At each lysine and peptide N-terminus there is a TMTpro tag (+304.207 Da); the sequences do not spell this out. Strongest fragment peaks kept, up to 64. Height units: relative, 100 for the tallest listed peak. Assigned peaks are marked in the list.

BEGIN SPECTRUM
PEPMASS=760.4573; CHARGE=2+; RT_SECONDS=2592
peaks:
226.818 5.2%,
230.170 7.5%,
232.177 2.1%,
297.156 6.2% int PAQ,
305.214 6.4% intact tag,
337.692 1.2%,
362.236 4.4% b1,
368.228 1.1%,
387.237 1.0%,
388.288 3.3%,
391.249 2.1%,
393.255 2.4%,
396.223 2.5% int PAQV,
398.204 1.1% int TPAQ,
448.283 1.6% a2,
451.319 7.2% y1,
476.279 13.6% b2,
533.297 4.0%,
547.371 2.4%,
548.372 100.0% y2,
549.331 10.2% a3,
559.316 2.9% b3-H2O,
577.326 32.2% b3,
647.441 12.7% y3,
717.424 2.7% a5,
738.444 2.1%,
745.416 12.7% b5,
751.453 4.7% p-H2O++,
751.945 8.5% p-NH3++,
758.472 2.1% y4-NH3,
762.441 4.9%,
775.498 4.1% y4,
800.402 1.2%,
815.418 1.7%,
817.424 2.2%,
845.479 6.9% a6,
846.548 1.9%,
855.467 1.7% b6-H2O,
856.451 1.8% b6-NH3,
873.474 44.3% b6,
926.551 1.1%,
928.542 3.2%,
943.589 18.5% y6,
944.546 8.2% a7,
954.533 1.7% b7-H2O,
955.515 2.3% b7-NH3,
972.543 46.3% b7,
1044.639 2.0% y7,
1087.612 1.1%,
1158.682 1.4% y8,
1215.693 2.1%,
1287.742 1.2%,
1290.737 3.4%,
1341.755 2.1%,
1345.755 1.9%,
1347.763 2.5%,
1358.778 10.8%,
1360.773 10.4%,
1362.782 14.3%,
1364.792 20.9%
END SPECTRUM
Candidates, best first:
  GNTPAQVPK	0.99
PTMs: only the fixed ones
Elemental formula: C55[13C]14H116N14[15N]4O19
Calculated mass: 1518.9015 Da
Matched intensity: 75%
Bond coverage: 7 of 8
Measured neutral mass: 1518.900 Da
Residues whose order the peaks leave open: P4-A5

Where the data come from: The enzyme used for digestion was trypsin. MS instrument: Orbitrap Fusion Lumos.